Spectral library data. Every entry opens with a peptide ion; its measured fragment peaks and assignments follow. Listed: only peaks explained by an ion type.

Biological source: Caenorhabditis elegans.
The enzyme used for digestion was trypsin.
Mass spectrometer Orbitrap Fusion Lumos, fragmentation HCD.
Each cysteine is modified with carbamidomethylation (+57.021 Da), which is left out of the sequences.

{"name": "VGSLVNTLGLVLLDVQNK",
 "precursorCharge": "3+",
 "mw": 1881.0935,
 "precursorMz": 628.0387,
 "peak_mz": [129.10,147.11,201.12,226.12,229.12,372.19,389.22,488.28,603.31,716.40,766.44,823.47,824.46,829.48,841.48,928.56,937.55,954.57,1098.65],
 "rel_int": [11,22,37,18,16,28,27,33,86,100,19,27,28,78,30,32,22,50,26],
 "ann": ["a(2)","y(1)","internal SL","b(3)-H2O","internal LD","y(3)-NH3","y(3)","y(4)","y(5)","y(6)","b(8)-H2O","b(9)-H2O","b(9)-NH3","y(7)","b(9)","y(8)","b(10)-NH3","b(10)","y(10)"]}
Estimated probability: 99%

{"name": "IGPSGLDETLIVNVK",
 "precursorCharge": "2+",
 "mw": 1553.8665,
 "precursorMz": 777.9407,
 "peak_mz": [127.09,129.10,130.09,147.11,155.08,157.10,167.08,185.09,214.12,224.10,242.11,246.18,327.20,337.19,343.20,346.13,355.20,360.23,384.23,394.21,412.22,459.21,459.30,470.23,572.38,683.89,685.47,692.89,712.39,721.40,786.51,852.41,870.43,915.55,955.51,965.50,983.50,1030.58,1096.58,1143.67,1200.69,1269.71,1287.72,1441.80],
 "rel_int": [7,7,9,16,9,9,7,14,12,13,24,11,20,8,12,7,11,42,28,13,17,8,52,17,27,7,23,85,5,30,32,14,12,39,5,10,20,100,7,23,58,7,63,10],
 "ann": ["internal GP-CO","y(1)-H2O","y(1)-NH3","y(1)","internal GP","internal PS-CO","internal PS-H2O","internal PS","internal VN","internal GPS-H2O","internal GPS","y(2)","a(4)","b(4)-H2O","y(3)-NH3","internal DET","b(4)","y(3)","a(5)","b(5)-H2O","b(5)","internal LDET","y(4)","internal PSGLD","y(5)","y(13)-H2O++","y(6)","y(13)++","y(14)-H2O++","y(14)++","y(7)","b(9)-H2O","b(9)","y(8)","a(10)","b(10)-H2O","b(10)","y(9)","b(11)","y(10)","y(11)","y(12)-H2O","y(12)","y(14)"]}
Estimated probability: 99%